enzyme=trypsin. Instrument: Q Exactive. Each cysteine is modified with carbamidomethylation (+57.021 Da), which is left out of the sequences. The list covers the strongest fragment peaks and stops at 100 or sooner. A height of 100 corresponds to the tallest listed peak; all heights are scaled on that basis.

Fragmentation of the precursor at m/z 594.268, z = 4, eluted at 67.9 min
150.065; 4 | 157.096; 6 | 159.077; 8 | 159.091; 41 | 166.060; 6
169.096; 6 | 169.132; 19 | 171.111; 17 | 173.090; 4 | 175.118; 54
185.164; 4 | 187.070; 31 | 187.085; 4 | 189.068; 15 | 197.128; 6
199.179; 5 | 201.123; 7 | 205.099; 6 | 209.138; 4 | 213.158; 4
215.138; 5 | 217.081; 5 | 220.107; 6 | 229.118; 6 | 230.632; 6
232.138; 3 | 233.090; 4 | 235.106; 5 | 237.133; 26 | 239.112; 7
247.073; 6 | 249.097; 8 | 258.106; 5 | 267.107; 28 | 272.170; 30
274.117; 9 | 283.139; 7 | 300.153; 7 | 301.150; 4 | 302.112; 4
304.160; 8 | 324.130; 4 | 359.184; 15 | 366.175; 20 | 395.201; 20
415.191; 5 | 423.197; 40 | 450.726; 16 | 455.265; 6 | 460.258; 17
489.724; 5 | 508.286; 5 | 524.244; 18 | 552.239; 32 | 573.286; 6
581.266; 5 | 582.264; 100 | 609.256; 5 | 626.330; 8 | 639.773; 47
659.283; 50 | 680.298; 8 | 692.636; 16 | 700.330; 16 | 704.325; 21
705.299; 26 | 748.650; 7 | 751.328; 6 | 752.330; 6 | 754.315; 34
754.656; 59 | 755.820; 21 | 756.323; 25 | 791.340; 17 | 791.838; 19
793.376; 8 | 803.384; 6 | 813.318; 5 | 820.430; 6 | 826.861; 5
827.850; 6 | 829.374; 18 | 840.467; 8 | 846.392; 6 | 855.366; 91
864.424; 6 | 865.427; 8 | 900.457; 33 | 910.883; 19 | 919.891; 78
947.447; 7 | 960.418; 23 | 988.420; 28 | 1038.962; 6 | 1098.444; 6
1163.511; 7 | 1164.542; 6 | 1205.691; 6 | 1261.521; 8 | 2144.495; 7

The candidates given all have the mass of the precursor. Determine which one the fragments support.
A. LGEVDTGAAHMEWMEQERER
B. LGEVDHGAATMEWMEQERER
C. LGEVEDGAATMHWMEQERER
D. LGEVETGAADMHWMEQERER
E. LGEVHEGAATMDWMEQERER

The answer is LGEVHEGAATMDWMEQERER, option E. Match counts for b and y ions: 13 for A, 13 for B, 13 for C, 13 for D and 22 for E.

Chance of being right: 0.99
Interpreted peaks:
ion	m/z
y1	175.12
y2	304.16
y3	460.26
y3^2	230.63
y5^2	359.18
y6	846.39
y8	1163.51
y8^2	582.26
y9^2	639.77
y10^2	705.30
y11^2	755.82
y12^2	791.34
y13^2	826.86
y14^2	855.37
y15^2	919.89
y16^2	988.42
y16^3	659.28
y19^3	754.32
b2	171.11
b3	300.15
b8	793.38
b9	864.42
y5-NH3	700.33
y6-NH3	829.37
y6-NH3^2	415.19
y7-NH3	960.42
y9-NH3	1261.52
y15-H2O^2	910.88
b7-H2O	704.33
b10-H2O	947.45
int(GE-CO)	159.08
int(AT)	173.09
int(GE)	187.07
int(EV-CO)	201.12
int(VH-CO)	209.14
int(EV)	229.12
int(VH)	237.13
int(HE-CO)	239.11
int(MD)	247.07
int(HE-H2O)	249.10
int(EQ)	258.11
int(HE)	267.11
int(DW-CO)	274.12
int(GAAT)	301.15
int(DW)	302.11
int(HEG)	324.13
int(EVH)	366.18
int(GEVH)	423.20
imm(W)	159.09
y19^3 13C	754.66
y11^2 13C	756.32
y12^2 13C	791.84